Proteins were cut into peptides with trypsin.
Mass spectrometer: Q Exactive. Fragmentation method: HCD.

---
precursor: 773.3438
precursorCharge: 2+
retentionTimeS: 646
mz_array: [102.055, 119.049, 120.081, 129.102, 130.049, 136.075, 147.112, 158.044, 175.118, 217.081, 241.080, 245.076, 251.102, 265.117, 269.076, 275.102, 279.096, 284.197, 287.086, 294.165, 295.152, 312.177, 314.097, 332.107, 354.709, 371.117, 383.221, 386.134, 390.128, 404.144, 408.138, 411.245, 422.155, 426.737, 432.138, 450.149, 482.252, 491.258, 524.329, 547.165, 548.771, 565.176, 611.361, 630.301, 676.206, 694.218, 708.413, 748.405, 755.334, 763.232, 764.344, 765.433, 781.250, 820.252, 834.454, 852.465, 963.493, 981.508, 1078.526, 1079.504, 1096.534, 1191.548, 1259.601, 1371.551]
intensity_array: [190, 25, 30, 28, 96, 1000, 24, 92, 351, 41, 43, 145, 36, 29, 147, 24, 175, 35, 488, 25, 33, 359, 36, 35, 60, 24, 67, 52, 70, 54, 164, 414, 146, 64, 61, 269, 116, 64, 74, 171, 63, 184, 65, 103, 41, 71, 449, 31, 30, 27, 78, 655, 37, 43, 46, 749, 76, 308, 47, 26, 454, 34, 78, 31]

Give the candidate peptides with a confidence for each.
(fo)-EEYDESGPSIVHR, probability 90%

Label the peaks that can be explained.
y1 175.118; y2 312.177; y3 411.245; y4 524.329; y5 611.361; y6 708.413; y6^2+ 354.709; y7 765.433; y7^2+ 383.221; y8 852.465; y8^2+ 426.737; y9 981.508; y9^2+ 491.258; y10 1096.534; y10^2+ 548.771; y11 1259.601; y11^2+ 630.301; b1 158.044; b2 287.086; b3 450.149; b4 565.176; b5 694.218; b6 781.250; y2-H2O 294.165; y2-NH3 295.152; y7-NH3 748.405; y8-H2O 834.454; y9-H2O 963.493; y9-H2O^2+ 482.252; y10-H2O 1078.526; y10-NH3 1079.504; b2-H2O 269.076; b3-H2O 432.138; b4-H2O 547.165; b5-H2O 676.206; b6-H2O 763.232; a1 130.049; a3 422.155; p-H2O^2+ 764.344; internal ES 217.081; internal DE 245.076; internal YD-CO 251.102; internal YD 279.096; internal DES-H2O 314.097; internal DES 332.107; internal EYD-H2O 390.128; internal EYD 408.138; E immonium 102.055; Y immonium 136.075

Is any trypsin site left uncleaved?
No missed cleavages.

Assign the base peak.
That's Y immonium at m/z 136.075, in other words the immonium ion of tyrosine.